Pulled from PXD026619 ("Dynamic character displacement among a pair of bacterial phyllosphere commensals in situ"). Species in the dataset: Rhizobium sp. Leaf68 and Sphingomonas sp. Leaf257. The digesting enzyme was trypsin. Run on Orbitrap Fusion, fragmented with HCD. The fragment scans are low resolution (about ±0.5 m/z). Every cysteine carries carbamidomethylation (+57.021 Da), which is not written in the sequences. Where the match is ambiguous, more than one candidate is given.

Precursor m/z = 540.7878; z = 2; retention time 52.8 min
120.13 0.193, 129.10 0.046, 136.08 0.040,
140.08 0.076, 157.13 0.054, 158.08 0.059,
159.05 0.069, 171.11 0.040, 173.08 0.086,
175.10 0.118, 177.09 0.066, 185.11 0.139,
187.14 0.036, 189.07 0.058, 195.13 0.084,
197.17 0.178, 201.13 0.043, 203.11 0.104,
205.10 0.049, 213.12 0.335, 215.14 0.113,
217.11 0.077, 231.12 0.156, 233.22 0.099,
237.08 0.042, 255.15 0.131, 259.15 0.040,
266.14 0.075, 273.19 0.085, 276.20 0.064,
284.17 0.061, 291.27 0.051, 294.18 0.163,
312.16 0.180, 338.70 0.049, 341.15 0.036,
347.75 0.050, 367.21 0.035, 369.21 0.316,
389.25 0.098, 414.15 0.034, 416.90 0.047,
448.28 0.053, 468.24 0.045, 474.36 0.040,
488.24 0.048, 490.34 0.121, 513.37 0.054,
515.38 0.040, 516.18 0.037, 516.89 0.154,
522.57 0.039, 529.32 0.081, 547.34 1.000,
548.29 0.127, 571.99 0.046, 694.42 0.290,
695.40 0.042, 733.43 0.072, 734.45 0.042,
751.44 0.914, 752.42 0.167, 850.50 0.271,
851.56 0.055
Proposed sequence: ETVGFGTLTR (0.99)
PTMs: none | Molecular formula: C47H77N13O16 | Calculated mass: 1079.5611 Da | Precursor mass error: -0.1 ppm | Intensity explained: 64% | Cleavages seen: 8 of 9 | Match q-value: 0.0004 | From protein: ATP-dependent Clp protease ATP-binding subunit ClpA (clpA, A0ABU5LVB1) | Location: 622-631 | Observed mass: 1079.561 Da
Annotation:
120.13 0.193 [immonium F], 129.10 0.046 [none], 136.08 0.040 [none],
140.08 0.076 [none], 157.13 0.054 [y1-H2O], 158.08 0.059 [y1-NH3],
159.05 0.069 [none], 171.11 0.040 [none], 173.08 0.086 [none],
175.10 0.118 [y1], 177.09 0.066 [none], 185.11 0.139 [none],
187.14 0.036 [none], 189.07 0.058 [none], 195.13 0.084 [none],
197.17 0.178 [none], 201.13 0.043 [none], 203.11 0.104 [a2],
205.10 0.049 [none], 213.12 0.335 [b2-H2O], 215.14 0.113 [none],
217.11 0.077 [none], 231.12 0.156 [b2], 233.22 0.099 [none],
237.08 0.042 [none], 255.15 0.131 [none], 259.15 0.040 [y2-NH3],
266.14 0.075 [none], 273.19 0.085 [none], 276.20 0.064 [y2],
284.17 0.061 [none], 291.27 0.051 [none], 294.18 0.163 [none],
312.16 0.180 [b3-H2O], 338.70 0.049 [none], 341.15 0.036 [none],
347.75 0.050 [y6^2], 367.21 0.035 [none], 369.21 0.316 [b4-H2O],
389.25 0.098 [y3], 414.15 0.034 [none], 416.90 0.047 [none],
448.28 0.053 [none], 468.24 0.045 [none], 474.36 0.040 [none],
488.24 0.048 [none], 490.34 0.121 [y4], 513.37 0.054 [none],
515.38 0.040 [none], 516.18 0.037 [none], 516.89 0.154 [none],
522.57 0.039 [none], 529.32 0.081 [y5-H2O], 547.34 1.000 [y5],
548.29 0.127 [y5 isotope], 571.99 0.046 [none], 694.42 0.290 [y6],
695.40 0.042 [y6 isotope], 733.43 0.072 [y7-H2O], 734.45 0.042 [none],
751.44 0.914 [y7], 752.42 0.167 [y7 isotope], 850.50 0.271 [y8],
851.56 0.055 [y8 isotope]